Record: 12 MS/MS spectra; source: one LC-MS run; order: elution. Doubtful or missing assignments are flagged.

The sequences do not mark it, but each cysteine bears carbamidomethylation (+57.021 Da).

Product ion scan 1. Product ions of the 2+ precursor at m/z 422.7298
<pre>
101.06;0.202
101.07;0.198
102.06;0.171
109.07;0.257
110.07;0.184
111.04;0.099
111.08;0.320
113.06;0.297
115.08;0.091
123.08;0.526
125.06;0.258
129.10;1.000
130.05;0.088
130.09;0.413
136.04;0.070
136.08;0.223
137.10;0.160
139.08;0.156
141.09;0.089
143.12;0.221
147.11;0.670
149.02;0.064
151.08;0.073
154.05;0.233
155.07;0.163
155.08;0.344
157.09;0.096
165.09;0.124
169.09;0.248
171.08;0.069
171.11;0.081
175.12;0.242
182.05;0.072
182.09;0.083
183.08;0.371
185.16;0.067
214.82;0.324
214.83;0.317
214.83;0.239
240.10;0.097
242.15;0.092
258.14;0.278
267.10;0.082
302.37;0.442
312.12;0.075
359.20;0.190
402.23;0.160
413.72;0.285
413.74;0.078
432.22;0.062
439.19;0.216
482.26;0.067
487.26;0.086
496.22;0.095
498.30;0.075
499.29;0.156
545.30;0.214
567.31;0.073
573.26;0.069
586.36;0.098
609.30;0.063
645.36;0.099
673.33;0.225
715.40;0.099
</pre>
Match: unassigned

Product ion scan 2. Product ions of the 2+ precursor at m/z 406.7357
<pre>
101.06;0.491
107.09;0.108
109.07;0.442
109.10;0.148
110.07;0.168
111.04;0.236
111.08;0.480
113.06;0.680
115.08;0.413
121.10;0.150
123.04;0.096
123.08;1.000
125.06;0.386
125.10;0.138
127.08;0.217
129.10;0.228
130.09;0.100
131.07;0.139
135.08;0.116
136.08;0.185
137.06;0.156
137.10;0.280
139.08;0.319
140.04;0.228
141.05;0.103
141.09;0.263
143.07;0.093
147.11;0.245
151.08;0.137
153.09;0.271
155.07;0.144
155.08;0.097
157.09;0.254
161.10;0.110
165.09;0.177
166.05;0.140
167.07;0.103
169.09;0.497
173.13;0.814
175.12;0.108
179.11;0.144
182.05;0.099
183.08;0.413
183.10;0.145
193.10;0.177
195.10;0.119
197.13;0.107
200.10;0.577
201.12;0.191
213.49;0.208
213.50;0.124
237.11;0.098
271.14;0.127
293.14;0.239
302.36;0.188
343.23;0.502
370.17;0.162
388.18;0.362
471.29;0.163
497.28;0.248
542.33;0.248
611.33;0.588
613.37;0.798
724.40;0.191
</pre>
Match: AQAAGAPVK
ID confidence: high
Calculated monoisotopic mass: 811.4552 Da
Identified fragments: 147.11: y1 | 343.23: y3 | 471.29: y5 | 542.33: y6 | 613.37: y7 | 200.10: b2 | 271.14: b3 | 129.10: y1-H2O | 130.09: y1-NH3 | 724.40: y8-NH3 | 183.08: b2-NH3

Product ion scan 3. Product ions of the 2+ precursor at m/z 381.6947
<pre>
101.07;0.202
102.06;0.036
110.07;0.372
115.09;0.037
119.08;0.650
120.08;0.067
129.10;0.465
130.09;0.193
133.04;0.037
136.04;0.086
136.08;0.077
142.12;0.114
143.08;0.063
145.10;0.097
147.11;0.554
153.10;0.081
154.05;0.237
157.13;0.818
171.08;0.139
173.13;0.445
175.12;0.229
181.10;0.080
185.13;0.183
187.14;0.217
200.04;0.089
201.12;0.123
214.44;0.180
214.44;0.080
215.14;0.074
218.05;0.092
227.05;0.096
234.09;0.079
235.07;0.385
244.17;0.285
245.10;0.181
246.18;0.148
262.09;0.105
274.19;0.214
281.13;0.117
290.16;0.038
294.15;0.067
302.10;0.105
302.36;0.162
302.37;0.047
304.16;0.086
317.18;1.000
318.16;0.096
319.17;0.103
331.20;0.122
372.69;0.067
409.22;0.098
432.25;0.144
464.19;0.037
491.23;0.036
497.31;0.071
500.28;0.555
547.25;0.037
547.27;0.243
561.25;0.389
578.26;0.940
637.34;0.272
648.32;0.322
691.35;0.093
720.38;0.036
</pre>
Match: ALSCSPK
ID confidence: high
Calculated monoisotopic mass: 761.3742 Da
Identified fragments: 147.11: y1 | 244.17: y2 | 331.20: y3 | 491.23: y4 | 578.26: y5 | 691.35: y6 | 185.13: b2 | 129.10: y1-H2O | 130.09: y1-NH3 | 157.13: a2 | 372.69: prec-H2O²⁺ | 133.04: imm(C(cam))

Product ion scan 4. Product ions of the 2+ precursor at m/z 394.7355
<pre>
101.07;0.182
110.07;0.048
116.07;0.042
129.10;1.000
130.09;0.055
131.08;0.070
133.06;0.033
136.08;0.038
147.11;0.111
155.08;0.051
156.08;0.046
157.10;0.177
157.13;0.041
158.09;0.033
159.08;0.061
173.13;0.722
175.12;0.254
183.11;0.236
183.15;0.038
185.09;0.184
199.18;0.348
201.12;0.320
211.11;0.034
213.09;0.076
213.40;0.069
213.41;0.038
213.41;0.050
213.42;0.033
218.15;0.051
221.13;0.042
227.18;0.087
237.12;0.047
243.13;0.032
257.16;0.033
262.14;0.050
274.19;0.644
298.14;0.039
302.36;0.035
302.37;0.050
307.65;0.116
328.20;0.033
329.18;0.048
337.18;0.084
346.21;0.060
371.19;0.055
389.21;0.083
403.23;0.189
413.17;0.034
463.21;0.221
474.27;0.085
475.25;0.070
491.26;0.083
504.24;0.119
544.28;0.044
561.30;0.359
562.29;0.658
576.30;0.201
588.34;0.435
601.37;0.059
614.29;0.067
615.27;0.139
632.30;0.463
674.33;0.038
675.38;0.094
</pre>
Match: IIATTNR
ID confidence: low
Identified fragments: 175.12: y1 | 491.26: y4 | 562.29: y5 | 675.38: y6 | 227.18: b2 | 158.09: y1-NH3 | 544.28: y5-H2O | 199.18: a2

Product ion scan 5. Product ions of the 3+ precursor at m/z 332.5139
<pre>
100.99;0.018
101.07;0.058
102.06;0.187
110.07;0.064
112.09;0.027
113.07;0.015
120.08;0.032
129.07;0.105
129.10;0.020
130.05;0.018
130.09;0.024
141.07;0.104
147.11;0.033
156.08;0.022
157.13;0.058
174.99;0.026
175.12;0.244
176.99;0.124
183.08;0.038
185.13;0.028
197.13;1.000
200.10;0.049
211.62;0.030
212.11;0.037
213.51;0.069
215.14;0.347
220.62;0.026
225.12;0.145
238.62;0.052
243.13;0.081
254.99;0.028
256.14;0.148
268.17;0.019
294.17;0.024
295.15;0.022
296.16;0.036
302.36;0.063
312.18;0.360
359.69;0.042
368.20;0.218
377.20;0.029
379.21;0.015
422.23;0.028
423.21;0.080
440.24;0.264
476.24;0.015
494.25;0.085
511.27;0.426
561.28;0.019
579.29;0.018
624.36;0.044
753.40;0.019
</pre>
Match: ELELAQHR
ID confidence: very high
Calculated monoisotopic mass: 994.5196 Da
Identified fragments: 175.12: y1 | 312.18: y2 | 440.24: y3 | 220.62: y3²⁺ | 511.27: y4 | 256.14: y4²⁺ | 624.36: y5 | 753.40: y6 | 377.20: y6²⁺ | 243.13: b2 | 294.17: y2-H2O | 295.15: y2-NH3 | 422.23: y3-H2O | 423.21: y3-NH3 | 212.11: y3-NH3²⁺ | 494.25: y4-NH3 | 368.20: y6-H2O²⁺ | 225.12: b2-H2O | 102.06: a1 | 215.14: a2 | 157.13: int. LA-CO | 185.13: int. LA | 200.10: int. AQ | 101.07: imm(Q) | 110.07: imm(H) | 112.09: imm(R-NH3)

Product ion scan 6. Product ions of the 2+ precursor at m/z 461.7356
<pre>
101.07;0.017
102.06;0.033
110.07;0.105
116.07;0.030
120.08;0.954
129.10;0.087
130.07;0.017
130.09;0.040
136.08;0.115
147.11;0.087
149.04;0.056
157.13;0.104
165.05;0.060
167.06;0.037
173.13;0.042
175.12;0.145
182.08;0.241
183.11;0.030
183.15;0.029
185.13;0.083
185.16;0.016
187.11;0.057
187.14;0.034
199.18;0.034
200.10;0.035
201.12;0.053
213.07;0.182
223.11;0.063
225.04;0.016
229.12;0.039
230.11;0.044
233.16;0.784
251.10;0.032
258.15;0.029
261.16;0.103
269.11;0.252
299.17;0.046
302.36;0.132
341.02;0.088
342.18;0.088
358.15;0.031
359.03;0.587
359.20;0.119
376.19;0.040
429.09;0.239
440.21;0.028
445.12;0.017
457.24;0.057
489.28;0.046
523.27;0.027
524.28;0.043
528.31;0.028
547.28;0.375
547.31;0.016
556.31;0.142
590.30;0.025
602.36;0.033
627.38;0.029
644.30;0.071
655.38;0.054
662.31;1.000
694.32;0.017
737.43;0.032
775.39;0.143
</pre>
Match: FLDSTPSR
ID confidence: moderate
Identified fragments: 175.12: y1 | 359.20: y3 | 547.28: y5 | 662.31: y6 | 775.39: y7 | 261.16: b2 | 376.19: b3 | 342.18: y3-NH3 | 644.30: y6-H2O | 233.16: a2 | 201.12: int. LD-CO | 229.12: int. LD | 120.08: imm(F)

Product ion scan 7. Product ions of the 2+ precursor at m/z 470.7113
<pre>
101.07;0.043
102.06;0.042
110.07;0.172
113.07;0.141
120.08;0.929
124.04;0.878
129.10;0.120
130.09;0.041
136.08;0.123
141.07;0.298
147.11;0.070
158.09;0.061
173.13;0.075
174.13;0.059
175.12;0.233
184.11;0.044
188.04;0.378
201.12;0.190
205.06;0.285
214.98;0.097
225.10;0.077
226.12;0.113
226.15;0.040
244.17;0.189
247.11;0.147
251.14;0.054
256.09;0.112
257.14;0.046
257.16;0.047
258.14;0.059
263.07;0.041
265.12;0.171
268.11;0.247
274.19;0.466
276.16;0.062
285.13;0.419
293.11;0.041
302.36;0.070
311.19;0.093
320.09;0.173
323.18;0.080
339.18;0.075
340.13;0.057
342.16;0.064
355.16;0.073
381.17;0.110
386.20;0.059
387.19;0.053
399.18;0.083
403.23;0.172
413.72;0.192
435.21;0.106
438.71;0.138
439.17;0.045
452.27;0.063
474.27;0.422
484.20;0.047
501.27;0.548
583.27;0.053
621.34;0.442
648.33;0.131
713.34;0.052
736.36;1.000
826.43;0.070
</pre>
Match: GM(+15.99)DFAEVR
ID confidence: high
Calculated monoisotopic mass: 939.4120 Da
Identified fragments: 175.12: y1 | 274.19: y2 | 403.23: y3 | 474.27: y4 | 621.34: y5 | 736.36: y6 | 205.06: b2 | 320.09: b3 | 158.09: y1-NH3 | 257.16: y2-NH3 | 386.20: y3-NH3 | 141.07: b2-CH4SO | 256.09: b3-CH4SO | 438.71: prec-CH4SO²⁺ | 102.06: imm(E) | 120.08: imm(F)

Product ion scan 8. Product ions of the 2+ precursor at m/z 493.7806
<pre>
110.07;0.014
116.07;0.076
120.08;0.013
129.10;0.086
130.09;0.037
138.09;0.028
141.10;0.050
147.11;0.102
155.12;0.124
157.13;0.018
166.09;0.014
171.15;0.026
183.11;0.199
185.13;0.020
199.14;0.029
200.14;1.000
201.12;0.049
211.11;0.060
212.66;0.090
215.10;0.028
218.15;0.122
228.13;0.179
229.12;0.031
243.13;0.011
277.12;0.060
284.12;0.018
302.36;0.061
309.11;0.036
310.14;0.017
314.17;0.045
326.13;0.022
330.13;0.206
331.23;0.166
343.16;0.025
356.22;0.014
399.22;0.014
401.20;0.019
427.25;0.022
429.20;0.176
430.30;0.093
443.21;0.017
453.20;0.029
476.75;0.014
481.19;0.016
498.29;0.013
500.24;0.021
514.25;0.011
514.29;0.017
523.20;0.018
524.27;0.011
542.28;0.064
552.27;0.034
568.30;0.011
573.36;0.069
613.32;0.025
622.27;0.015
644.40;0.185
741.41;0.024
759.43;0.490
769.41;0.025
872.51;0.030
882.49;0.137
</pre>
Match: NLDDLIVGK
ID confidence: moderate
Identified fragments: 147.11: y1 | 644.40: y6 | 759.43: y7 | 872.51: y8 | 228.13: b2 | 343.16: b3 | 129.10: y1-H2O | 130.09: y1-NH3 | 741.41: y7-H2O | 211.11: b2-NH3 | 326.13: b3-NH3 | 200.14: a2 | 201.12: int. LD-CO | 229.12: int. LD

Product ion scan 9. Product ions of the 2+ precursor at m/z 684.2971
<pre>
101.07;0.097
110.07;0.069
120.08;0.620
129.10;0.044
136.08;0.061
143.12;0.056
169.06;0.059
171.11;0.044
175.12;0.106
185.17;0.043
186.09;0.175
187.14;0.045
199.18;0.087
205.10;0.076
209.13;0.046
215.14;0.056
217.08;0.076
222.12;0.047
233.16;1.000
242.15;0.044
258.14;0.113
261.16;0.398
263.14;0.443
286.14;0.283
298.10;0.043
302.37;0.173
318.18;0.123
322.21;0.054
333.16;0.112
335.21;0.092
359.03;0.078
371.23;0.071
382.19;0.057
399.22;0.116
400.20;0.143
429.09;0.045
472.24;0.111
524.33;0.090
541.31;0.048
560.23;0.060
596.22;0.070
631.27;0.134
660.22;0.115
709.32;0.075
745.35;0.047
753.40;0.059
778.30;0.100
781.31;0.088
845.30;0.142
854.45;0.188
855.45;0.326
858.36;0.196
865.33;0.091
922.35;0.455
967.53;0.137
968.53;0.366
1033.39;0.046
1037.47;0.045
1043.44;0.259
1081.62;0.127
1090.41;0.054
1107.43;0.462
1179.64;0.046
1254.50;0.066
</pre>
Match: not identified

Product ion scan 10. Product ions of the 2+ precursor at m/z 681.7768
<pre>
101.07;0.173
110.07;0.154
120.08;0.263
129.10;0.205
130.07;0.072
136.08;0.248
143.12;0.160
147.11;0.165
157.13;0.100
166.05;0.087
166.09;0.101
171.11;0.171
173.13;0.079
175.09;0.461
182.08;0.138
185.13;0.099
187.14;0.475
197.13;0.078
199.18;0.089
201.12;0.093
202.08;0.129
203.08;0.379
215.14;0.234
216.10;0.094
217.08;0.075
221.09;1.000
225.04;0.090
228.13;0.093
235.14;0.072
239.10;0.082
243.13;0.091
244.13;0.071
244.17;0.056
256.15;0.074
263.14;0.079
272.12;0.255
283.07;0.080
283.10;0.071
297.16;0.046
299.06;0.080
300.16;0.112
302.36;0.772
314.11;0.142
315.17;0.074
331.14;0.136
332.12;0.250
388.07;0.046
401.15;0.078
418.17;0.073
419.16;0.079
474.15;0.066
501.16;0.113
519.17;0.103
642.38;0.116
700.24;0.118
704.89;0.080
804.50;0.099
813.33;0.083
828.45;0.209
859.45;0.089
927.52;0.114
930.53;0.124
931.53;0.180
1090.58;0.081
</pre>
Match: no confident match

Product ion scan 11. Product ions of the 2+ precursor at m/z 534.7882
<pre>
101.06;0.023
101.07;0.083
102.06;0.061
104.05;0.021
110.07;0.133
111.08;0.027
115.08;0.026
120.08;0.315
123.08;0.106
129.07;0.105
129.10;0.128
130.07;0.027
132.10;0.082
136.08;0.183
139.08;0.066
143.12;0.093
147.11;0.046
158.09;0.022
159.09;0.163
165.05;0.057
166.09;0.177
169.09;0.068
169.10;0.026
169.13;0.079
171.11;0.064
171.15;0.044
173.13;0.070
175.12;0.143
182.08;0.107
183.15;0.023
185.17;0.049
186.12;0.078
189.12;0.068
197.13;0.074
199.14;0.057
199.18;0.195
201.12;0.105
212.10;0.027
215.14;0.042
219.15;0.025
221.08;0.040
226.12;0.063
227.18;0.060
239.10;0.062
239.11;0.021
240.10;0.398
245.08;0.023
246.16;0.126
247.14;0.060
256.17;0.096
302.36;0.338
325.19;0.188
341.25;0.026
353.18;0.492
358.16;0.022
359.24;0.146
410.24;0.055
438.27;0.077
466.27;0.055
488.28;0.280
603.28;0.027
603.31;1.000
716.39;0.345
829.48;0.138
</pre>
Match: (-17.03)-QQLIDEIAR
ID confidence: very high
Calculated monoisotopic mass: 1067.5611 Da
Identified fragments: 175.12: y1 | 246.16: y2 | 359.24: y3 | 488.28: y4 | 603.31: y5 | 716.39: y6 | 829.48: y7 | 240.10: b2 | 353.18: b3 | 466.27: b4 | 158.09: y1-NH3 | 212.10: a2 | 325.19: a3 | 438.27: a4 | 199.18: int. LI-CO | 227.18: int. LI | 245.08: int. DE | 358.16: int. IDE | 101.07: imm(Q) | 102.06: imm(E)

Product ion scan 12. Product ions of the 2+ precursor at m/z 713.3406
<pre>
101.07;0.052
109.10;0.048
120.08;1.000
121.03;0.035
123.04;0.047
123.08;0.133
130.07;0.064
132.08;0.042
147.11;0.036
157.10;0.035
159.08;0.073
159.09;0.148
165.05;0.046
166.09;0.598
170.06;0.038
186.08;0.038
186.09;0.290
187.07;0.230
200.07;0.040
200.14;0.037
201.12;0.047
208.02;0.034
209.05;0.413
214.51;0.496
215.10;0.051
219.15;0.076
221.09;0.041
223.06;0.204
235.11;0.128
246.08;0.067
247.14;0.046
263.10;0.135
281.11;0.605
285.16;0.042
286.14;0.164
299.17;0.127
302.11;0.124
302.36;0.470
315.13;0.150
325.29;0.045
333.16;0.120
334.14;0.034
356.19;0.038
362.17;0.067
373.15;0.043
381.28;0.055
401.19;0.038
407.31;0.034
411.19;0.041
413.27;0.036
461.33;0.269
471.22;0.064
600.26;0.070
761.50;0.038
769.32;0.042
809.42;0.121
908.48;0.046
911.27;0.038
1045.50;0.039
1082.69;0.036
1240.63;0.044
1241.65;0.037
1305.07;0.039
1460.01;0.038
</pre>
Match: unknown

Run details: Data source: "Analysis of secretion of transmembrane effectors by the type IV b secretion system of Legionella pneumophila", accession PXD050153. Organism(s): Legionella pneumophila. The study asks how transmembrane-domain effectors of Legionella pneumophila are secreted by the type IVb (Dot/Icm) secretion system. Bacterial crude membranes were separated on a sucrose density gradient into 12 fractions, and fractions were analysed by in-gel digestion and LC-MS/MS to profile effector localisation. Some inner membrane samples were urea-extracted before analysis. The proteins had been digested by trypsin. MS/MS on Q Exactive, fragmentation by HCD.